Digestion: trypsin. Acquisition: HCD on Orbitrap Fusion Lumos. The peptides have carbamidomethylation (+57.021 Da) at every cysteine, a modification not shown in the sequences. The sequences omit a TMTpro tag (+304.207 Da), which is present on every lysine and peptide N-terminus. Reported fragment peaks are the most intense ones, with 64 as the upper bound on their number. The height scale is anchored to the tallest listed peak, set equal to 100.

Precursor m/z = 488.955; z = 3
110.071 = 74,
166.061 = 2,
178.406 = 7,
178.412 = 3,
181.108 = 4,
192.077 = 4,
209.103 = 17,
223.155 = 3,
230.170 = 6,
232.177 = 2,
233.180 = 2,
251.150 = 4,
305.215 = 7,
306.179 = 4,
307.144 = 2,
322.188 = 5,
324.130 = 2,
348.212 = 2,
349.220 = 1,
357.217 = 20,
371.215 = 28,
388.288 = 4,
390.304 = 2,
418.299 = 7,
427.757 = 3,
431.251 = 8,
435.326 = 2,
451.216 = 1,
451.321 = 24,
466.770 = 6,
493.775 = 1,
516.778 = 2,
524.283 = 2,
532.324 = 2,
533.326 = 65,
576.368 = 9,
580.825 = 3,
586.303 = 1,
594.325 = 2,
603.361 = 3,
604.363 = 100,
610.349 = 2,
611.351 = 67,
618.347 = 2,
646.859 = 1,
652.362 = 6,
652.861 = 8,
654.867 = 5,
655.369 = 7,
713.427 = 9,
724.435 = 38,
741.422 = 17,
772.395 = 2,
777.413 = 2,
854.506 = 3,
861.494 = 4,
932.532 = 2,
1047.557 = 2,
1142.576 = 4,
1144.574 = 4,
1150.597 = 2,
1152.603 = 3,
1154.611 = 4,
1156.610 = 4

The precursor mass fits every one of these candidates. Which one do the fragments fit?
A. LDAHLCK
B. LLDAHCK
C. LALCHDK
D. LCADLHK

A = LDAHLCK.

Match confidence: firm, 99%
Assignments:
  451.321 y(1) +K
  611.351 y(2) +C
  306.179 y(2) 2+
  724.435 y(3) +L
  861.494 y(4) +H
  431.251 y(4) 2+
  932.532 y(5) +A
  466.770 y(5) 2+
  1047.557 y(6) +D
  524.283 y(6) 2+
  418.299 b(1) +L
  533.326 b(2) +D
  604.363 b(3) +A
  741.422 b(4) +H
  371.215 b(4) 2+
  854.506 b(5) +L
  427.757 b(5) 2+
  594.325 y(2)-NH3
  390.304 a(1)
  576.368 a(3)
  713.427 a(4)
  181.108 int AH-CO
  209.103 int AH
  223.155 int HL-CO
  251.150 int HL
  322.188 int AHL
  324.130 int DAH
  110.071 immonium H
  305.215 whole tag